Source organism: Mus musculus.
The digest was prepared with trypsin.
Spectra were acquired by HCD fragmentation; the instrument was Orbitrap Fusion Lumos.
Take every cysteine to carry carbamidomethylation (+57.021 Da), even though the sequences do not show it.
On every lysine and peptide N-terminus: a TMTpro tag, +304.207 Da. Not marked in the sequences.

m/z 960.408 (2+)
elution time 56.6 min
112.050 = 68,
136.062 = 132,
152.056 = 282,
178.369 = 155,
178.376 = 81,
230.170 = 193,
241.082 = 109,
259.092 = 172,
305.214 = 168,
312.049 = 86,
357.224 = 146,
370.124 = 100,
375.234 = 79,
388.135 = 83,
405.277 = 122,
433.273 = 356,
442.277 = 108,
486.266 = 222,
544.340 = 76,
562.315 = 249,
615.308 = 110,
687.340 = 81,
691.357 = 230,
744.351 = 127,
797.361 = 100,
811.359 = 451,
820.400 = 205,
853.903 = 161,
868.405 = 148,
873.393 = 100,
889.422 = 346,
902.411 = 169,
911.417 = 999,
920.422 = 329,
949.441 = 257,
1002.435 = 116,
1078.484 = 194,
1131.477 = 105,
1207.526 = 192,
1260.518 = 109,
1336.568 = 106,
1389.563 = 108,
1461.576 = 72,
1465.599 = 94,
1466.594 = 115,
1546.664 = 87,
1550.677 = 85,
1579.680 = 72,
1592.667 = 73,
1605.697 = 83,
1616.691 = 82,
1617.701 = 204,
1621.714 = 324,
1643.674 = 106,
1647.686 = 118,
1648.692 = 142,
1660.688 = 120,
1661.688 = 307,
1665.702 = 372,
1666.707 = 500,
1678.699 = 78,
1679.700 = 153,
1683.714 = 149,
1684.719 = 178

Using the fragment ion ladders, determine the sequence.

The precursor ion at m/z 960.408 carries charge 2+, so its neutral mass is 1918.801 Da.

b ladder from the N-terminus, baseline proton = 1.007:
b1 433.273: +432.266 = Q with the terminal +304.21
b2 562.315: +129.042 = E
b3 691.357: +129.042 = E
b4 820.400: +129.043 = E
b5 949.441: +129.041 = E
b6 1078.484: +129.043 = E
b7 1207.526: +129.042 = E
b8 1336.568: +129.042 = E
b9 1465.599: +129.031 = E
b10 1621.714: +156.115 = R
Going from the last b ion to the whole peptide (MH+ minus water): 280.08 = a stretch that the mass alone does not identify

So far the sequence reads QEEEEEEEER(280.08 Da), with masses in place of the unread parts.

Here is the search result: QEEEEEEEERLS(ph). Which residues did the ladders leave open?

LS(ph) accounts for the 280.08 gap (calc. 280.082).
Peptide mass: 1918.801 Da (calculated).

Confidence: 0.99
Ion assignments: 241.082 -> EE-H2O internal, 259.092 -> EE internal, 305.214 -> cleaved tag, 357.224 -> y3-H3PO4, 370.124 -> EEE-H2O internal, 388.135 -> EEE internal, 405.277 -> a1, 433.273 -> b1, 486.266 -> y4-H3PO4, 562.315 -> b2, 615.308 -> y5-H3PO4, 691.357 -> b3, 744.351 -> y6-H3PO4, 811.359 -> b10^2, 820.400 -> b4, 873.393 -> y7-H3PO4, 911.417 -> precursor-H3PO4^2, 949.441 -> b5, 1002.435 -> y8-H3PO4, 1078.484 -> b6, 1131.477 -> y9-H3PO4, 1207.526 -> b7, 1260.518 -> y10-H3PO4, 1336.568 -> b8, 1389.563 -> y11-H3PO4, 1465.599 -> b9, 1466.594 -> b9 M+1, 1621.714 -> b10